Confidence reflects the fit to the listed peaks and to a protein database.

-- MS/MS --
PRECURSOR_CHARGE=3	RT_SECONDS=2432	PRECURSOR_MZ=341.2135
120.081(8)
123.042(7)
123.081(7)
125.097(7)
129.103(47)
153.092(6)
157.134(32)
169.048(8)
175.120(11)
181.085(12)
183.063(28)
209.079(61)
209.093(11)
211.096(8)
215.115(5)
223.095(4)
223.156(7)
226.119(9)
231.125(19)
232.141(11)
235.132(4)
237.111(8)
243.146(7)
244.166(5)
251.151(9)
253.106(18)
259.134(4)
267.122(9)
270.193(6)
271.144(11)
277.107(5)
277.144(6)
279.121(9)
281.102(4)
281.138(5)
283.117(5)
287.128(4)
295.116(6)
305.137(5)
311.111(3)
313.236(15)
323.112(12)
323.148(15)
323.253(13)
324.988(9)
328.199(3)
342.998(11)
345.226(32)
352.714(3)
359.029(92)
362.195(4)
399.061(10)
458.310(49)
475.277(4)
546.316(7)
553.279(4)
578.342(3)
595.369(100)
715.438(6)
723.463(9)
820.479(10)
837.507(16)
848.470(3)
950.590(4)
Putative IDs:
1. ALNKHLLGR, high
Theoretical neutral mass: 1020.6192 Da
Matched intensity: 34%
Bond coverage: 8 of 8
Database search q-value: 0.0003
Protein: TPR and ankyrin repeat-containing protein 1 (TRANK1, O15050)
Protein positions: 2123-2131
Organism: Homo sapiens
Neutral mass: 1020.619 Da
Peak identities: {"595.369": "y5", "458.310": "y4", "345.226": "y3", "157.134": "a2", "837.507": "y7", "232.141": "y2", "175.120": "y1", "820.479": "y7-NH3", "723.463": "y6", "546.316": "b5-H2O", "215.115": "y2-NH3", "950.590": "y8", "328.199": "y3-NH3", "578.342": "y5-NH3"}

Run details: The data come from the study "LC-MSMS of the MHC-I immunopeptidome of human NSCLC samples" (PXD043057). Species sampled: Homo sapiens. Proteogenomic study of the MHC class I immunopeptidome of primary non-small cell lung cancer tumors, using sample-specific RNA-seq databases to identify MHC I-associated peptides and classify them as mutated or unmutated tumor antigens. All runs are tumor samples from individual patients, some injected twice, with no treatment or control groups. These are peptides measured without any protease digest. Data were collected on orbitrap.